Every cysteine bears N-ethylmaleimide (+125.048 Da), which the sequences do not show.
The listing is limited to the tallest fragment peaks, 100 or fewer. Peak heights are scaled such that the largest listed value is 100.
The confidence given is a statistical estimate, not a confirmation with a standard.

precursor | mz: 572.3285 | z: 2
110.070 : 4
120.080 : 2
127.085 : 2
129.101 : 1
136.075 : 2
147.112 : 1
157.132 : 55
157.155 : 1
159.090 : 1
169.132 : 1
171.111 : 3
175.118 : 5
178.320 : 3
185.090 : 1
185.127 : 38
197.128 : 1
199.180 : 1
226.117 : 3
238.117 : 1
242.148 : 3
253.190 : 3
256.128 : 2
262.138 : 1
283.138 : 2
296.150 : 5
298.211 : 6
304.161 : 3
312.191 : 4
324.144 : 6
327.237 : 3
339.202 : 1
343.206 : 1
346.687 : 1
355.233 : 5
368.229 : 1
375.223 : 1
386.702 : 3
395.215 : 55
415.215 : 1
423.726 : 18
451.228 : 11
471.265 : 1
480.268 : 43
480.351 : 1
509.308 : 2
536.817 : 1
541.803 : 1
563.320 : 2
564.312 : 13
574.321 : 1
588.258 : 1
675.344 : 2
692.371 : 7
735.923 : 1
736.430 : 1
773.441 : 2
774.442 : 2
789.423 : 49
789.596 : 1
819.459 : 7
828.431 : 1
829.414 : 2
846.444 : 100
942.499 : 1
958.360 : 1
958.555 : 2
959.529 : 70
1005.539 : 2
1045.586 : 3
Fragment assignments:
120.080,immonium F
157.132,a2
171.111,int LG
175.118,y1
185.127,b2
226.117,int PQ
242.148,int QL
283.138,int GPQ
298.211,b3
304.161,y2
327.237,a4
339.202,int PQL
346.687,y5(2+)
355.233,b4
386.702,y6-NH3(2+)
395.215,y6(2+)
415.215,y7-NH3(2+)
423.726,y7(2+)
451.228,y3
471.265,y8-H2O(2+)
480.268,y8(2+)
563.320,precursor-H2O(2+)
564.312,y4
675.344,y5-NH3
692.371,y5
789.423,y6
828.431,y7-H2O
829.414,y7-NH3
846.444,y7
942.499,y8-NH3
959.529,y8
Potential peptides:
1. AILGPQLFER | 0.99
Modifications: none | Calculated mass: 1142.6448 Da | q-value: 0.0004 | Observed mass: 1142.642 Da | Order taken from the database: A1-I2

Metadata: The study covers Yarrowia lipolytica and Rhodotorula toruloides. Experimental condition: strain: IFO0880; material: cells; method: label-free data-dependent acquisition, Orbitrap Fusion Lumos. Digestion: trypsin. Fragmentation | HCD.